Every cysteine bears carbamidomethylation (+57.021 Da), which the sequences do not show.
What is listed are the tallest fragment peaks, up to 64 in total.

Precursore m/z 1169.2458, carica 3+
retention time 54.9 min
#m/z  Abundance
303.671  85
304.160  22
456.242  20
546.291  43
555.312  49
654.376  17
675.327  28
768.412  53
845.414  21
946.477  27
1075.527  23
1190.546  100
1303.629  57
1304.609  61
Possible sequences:
* VAVADVVNPETQETVYESGTLLDETAVEEIER (strong)
Modifications: none
Molecular formula: C150H241N37O59
Share of listed intensity explained: 73%
Cleavages seen: 11 of 31
Source protein: DNA-directed RNA polymerase subunit beta' (rpoC, A0A103ULH2)
Position in protein: 848-879
Residues the ladder does not order: V1-D5, P9-L21, T25-V27, E29-I30, E31-R32
Ion assignments:
  304.160 y2
  456.242 b5
  546.291 y4
  555.312 b6
  654.376 b7
  675.327 y5
  768.412 b8
  946.477 y8
  1075.527 y9
  1190.546 y10
  1303.629 y11

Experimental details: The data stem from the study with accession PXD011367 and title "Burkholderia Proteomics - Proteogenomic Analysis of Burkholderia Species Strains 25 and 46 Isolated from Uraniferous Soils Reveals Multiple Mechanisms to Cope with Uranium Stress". Organism of origin: Burkholderia sp. H5.7(2011). Cell pellets lysed in SDS buffer with freeze-thaw and bead beating; SDS-PAGE lanes cut into four sections, in-gel trypsin digestion; nanoLC C18 60 min gradient, Q Exactive HF data-dependent MS/MS; three technical replicates. Sample conditions: strain: SRS-46; genome: SAMN08567954; material: cells; treatment: uranyl nitrate; dose: 1000 µM uranium; time: 1 day; medium: 4 M medium with 0.04% yeast extract. Proteolysis was carried out with trypsin.